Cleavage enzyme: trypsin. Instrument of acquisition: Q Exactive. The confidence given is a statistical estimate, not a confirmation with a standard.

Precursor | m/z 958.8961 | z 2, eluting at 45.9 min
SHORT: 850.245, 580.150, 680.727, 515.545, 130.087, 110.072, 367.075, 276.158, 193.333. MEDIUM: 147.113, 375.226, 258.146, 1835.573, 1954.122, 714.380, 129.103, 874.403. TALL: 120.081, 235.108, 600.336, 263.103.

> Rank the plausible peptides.
DFFDC[+57.0215]TEQC[+57.0215]NPQVEK [99%]

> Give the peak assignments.
147.11 y1; 276.16 y2; 375.23 y3; 600.34 y5; 714.38 y6; 874.40 y7; 263.10 b2; 129.10 y1-H2O; 130.09 y1-NH3; 258.15 y2-H2O; 235.11 a2; 120.08 imm F

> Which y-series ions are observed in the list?
y1, y2, y3, y5, y6 and y7.

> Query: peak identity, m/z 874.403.
The ion y7 gives the peak at m/z 874.403; it corresponds to the last 7 residues (CNPQVEK), charge 1+.